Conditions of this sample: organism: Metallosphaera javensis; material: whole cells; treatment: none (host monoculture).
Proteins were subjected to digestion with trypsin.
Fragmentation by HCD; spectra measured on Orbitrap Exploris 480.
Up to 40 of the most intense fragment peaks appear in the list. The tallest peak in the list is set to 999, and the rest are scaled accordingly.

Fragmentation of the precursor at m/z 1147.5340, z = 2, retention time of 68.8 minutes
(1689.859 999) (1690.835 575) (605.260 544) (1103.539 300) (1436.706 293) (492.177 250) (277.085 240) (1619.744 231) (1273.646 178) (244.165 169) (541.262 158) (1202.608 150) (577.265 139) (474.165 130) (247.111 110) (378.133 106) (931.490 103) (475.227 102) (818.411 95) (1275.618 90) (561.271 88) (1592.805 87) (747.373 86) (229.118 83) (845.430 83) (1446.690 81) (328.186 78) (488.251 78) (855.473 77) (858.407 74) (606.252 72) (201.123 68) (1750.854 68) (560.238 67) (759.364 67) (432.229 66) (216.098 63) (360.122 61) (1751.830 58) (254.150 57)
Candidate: VEVM(+15.99)VTPSC(+57.02)PYC(+57.02)PYAALLAH
Match probability: 75%
Observed mass: 2293.053 Da
Peaks accounted for: 855.47 = y8 | 1275.62 = y11 | 1619.74 = y14 | 229.12 = b2 | 328.19 = b3 | 475.23 = b4 | 201.12 = a2